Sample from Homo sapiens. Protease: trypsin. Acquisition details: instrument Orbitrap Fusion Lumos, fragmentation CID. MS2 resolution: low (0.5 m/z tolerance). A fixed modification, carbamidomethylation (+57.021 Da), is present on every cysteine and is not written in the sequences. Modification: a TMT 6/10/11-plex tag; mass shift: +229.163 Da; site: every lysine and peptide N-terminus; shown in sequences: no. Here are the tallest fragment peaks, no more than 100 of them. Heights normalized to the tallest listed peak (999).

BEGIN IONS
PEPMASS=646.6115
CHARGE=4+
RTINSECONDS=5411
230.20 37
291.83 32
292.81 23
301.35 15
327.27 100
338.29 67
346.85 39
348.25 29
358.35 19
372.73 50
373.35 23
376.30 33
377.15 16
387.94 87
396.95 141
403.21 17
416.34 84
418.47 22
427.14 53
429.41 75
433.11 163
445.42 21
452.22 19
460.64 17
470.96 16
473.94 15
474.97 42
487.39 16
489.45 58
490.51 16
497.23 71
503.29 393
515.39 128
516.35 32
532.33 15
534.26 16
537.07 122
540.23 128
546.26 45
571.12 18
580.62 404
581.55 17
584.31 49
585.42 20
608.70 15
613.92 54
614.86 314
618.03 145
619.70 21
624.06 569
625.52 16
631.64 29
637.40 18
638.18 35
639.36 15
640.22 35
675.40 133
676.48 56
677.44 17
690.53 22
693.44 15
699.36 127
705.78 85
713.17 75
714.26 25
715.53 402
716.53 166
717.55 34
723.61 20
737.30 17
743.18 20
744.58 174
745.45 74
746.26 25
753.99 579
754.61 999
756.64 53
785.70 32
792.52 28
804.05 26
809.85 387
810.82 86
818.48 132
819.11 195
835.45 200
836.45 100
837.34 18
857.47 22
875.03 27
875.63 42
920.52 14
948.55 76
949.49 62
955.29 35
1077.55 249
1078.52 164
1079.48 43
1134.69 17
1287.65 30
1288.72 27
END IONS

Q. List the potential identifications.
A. GEVCCIEPLHSKPELK
Certainty: near certain

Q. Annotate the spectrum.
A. y1+ at 376.30; y2+ at 489.45; y4+ at 715.53; y5++ at 537.07; y6++ at 580.62; y8++ at 705.78; y9++ at 753.99; y9+++ at 503.29; y10++ at 818.48; y11++ at 875.03; y12++ at 955.29; b2+ at 416.34; b3+ at 515.39; b4+ at 675.40; b5+ at 835.45; b6+ at 948.55; b7+ at 1077.55; b9+ at 1287.65; b11++ at 756.64; b12+++ at 624.06; b14+++ at 699.36; y2+ isotope at 490.51; b3+ isotope at 516.35; b4+ isotope at 676.48; y4+ isotope at 716.53; b5+ isotope at 836.45; b7+ isotope at 1078.52; b9+ isotope at 1288.72

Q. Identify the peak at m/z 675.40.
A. The peak at m/z 675.40 is the ion b4+, which here means the first 4 residues (GEVC), charge 1+.

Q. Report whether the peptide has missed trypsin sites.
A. Count: 0.

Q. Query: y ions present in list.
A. y1, y2, y4, y5, y6, y8, y9, y10, y11 and y12.

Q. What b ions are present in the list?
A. b2, b3, b4, b5, b6, b7, b9, b11, b12 and b14.